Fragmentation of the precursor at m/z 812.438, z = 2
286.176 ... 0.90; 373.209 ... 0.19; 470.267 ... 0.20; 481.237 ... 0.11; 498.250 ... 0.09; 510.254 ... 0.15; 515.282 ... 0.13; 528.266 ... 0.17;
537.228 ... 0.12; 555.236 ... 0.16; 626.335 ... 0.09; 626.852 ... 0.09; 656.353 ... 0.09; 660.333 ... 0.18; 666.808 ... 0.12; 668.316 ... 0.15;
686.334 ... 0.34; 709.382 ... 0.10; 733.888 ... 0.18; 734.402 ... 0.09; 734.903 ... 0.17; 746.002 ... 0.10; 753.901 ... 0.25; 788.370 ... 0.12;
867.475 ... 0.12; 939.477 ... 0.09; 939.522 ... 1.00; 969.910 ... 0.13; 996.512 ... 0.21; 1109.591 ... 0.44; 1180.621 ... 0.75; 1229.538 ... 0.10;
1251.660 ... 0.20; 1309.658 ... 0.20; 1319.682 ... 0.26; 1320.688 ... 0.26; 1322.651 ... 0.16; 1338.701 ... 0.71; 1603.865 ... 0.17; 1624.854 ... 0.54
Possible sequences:
1) TVARPDGGIELAASPAV, probability 0.90
PTMs: none
Formula: C70H118N20O24
Cleavages seen: 7 of 16
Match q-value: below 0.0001
Precursor neutral mass: 1622.861 Da
Peak identities: 286.176 y3, 373.209 y4, 515.282 y6, 867.475 b9, 996.512 b10, 1109.591 b11, 1180.621 b12, 1251.660 b13, 626.335 b13^2, 1338.701 b14, 753.901 b16^2, 1320.688 b14-H2O, 709.382 b15-H2O^2

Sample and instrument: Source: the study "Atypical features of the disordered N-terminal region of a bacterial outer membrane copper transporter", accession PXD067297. The sample originates from Caulobacter vibrioides NA1000. Recorded for this sample: strain: NA1000; medium: PYE. Cleaved with trypsin. Spectra from timsTOF Pro.